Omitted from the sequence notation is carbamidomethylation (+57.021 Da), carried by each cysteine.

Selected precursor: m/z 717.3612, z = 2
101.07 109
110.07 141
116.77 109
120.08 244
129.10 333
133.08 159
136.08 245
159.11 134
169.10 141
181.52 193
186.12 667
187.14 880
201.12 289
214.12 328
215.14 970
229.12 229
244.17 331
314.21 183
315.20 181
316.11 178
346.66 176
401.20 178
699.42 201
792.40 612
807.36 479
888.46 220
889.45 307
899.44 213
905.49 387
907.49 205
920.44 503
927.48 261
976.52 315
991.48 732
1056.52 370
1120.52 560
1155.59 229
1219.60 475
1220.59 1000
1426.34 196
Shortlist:
* TLVEALDTM(+15.99)EAPK - 99%
Modified residues: oxidation on M9; Chemical formula: C61H104N14O23S; Intensity explained: 54%; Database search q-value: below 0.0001; Source protein: Elongation factor 1-alpha (TGME49_286420, A0A125YKL3); Species: Toxoplasma gondii; Measured neutral mass: 1432.708 Da
Assigned peaks: y1-H2O at 129.10, AP internal at 169.10, a2 at 187.14, VE-CO internal at 201.12, b2 at 215.14, VE internal at 229.12, y2 at 244.17, b3 at 314.21, y3 at 315.20, y6++ at 346.66, y7 at 807.36, y8 at 920.44, y9-CH4SO at 927.48, y9 at 991.48, y10-CH4SO at 1056.52, y10 at 1120.52, y11-CH4SO at 1155.59, y11 at 1219.60

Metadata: Organism: Toxoplasma gondii ME49. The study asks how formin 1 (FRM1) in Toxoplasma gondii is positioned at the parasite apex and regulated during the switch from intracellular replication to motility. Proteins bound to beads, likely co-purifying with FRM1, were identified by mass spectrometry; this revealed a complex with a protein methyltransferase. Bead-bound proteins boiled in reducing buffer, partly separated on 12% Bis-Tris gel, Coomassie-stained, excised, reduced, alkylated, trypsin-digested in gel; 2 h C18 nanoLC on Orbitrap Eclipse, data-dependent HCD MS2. The sample: strain: ME49; extract: in-gel tryptic digest. Digestion: trypsin. Note that the instrument was Orbitrap Eclipse.